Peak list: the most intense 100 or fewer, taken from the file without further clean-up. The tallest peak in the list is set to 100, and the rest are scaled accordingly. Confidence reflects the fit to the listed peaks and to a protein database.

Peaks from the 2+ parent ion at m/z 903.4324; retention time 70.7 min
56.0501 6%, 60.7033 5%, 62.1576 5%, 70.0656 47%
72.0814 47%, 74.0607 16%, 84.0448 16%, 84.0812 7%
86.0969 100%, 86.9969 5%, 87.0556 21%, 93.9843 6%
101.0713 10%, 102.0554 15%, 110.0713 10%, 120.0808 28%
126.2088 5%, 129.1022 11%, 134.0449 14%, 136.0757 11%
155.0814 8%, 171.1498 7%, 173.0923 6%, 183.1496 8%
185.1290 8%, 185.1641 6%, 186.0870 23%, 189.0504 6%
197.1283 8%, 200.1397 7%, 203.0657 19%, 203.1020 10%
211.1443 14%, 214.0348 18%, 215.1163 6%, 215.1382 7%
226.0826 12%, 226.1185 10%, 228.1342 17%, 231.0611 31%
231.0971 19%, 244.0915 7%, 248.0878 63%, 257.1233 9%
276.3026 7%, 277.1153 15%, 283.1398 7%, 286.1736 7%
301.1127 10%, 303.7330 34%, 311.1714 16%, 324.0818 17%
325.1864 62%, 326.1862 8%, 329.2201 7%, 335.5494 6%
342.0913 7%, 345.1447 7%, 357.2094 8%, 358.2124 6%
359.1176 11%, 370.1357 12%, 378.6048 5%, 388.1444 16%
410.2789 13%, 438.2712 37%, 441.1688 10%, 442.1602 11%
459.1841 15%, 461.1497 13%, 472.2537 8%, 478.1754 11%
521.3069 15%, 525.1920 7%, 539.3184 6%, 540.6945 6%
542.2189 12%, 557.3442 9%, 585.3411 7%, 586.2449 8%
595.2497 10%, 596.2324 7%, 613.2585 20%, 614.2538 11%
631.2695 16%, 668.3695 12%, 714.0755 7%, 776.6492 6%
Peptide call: SDGQATAIFPLNLTEND
Confidence in the match: 0.90
Modified residues: none
Formula: C77H120N20O30
Calculated mass: 1804.8479 Da
Error: +1.3 ppm
Share of listed intensity explained: 54%
Backbone bonds with an ion: 7 of 16
Source protein: DNA topoisomerase 4 subunit A (parC, A0ABN9YJ13)
Location: 794-810
Neutral mass: 1804.850 Da
Fragment ions: y1 at 134.04; y2 at 248.09; y4 at 478.18; b2 at 203.07; b4 at 388.14; b5 at 459.18; b7 at 631.27; y2-17 at 231.06; y3-18 at 359.12; y4-17 at 461.15; b4-18 at 370.14; b5-18 at 441.17; b5-17 at 442.16; b6-18 at 542.22; b7-18 at 613.26; GQA internal at 257.12; TAI internal at 286.17; DGQ internal at 301.11; PLN internal at 325.19; IFP internal at 358.21; PLNL internal at 438.27; FPLN internal at 472.25; PLNLT internal at 539.32; immonium P at 70.07; immonium T at 74.06; immonium E-18 at 84.04; immonium L/I at 86.10; immonium N at 87.06; immonium Q at 101.07; immonium E at 102.06; immonium F at 120.08; PLN internal iso1 at 326.19

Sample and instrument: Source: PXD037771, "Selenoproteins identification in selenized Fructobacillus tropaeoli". Organism of origin: Fructobacillus tropaeoli. Cell-free extract separated by SEC (Superdex 200) with ICP-MS detection of Se; main peak collected, reduced (DTT), alkylated (iodoacetamide), trypsin digested on filter; nanoLC C18 90 min gradient, Q Exactive HF MS/MS. Sample details: strain: CRL 2034; material: cell-free extract; medium: MRSf; time: 24 h growth; extract: size-exclusion chromatography selenium peak fraction, trypsin digest. Digestion enzyme: trypsin. Which instrument and fragmentation? Q Exactive HF and HCD.